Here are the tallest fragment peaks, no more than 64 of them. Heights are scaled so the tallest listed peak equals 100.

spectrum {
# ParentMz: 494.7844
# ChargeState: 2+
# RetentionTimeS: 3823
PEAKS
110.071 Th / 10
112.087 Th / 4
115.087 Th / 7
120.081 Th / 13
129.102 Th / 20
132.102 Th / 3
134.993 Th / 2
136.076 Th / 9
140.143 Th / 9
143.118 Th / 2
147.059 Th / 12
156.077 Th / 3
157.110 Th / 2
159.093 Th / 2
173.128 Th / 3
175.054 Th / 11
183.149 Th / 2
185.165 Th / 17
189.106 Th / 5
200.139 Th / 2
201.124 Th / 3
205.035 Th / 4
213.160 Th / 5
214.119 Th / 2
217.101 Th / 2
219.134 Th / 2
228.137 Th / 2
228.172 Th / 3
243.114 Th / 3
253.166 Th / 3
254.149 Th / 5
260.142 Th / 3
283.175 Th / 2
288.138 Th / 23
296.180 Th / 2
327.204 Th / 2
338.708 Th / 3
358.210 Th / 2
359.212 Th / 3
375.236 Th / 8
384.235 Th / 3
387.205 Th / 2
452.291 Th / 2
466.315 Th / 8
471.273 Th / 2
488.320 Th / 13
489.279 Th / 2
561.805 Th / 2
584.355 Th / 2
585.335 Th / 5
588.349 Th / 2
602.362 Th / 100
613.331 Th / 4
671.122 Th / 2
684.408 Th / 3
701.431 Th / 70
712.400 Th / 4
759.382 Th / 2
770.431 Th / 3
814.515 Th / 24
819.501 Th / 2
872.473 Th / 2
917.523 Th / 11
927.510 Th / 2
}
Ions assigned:
132.102,y1 +L
219.134,y2 +S
375.236,y3 +R
488.320,y4 +L
602.362,y5 +N
701.431,y6 +V
814.515,y7 +L
917.523,y8 +C
175.054,b2 +AC
288.138,b3 +L
387.205,b4 +V
770.431,b7 +NLR
201.124,y2-H2O
358.210,y3-NH3
584.355,y5-H2O
585.335,y5-NH3
684.408,y6-NH3
147.059,a2
260.142,a3
359.212,a4
185.165,internal LV-CO
189.106,internal CL-CO
200.139,internal NL-CO
213.160,internal LV
214.119,internal VN
217.101,internal CL
228.137,internal NL
327.204,internal LVN
384.235,internal NLR
112.087,imm(R-NH3)
Call: ACLVNLRSL
Probability correct: 0.99
Mass error: +0.7 ppm
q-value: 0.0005
From protein: DNA polymerase delta subunit 2 (POLD2, P49005)
Organism: Homo sapiens

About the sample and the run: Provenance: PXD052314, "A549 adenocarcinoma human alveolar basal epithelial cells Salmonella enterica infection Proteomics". Organisms in this study: Escherichia coli and Homo sapiens. Recorded for this sample: strain: A549; material: cells. There was no protease digestion in this experiment. The mass spectrometer used was Orbitrap Exploris 480, with HCD as the fragmentation method.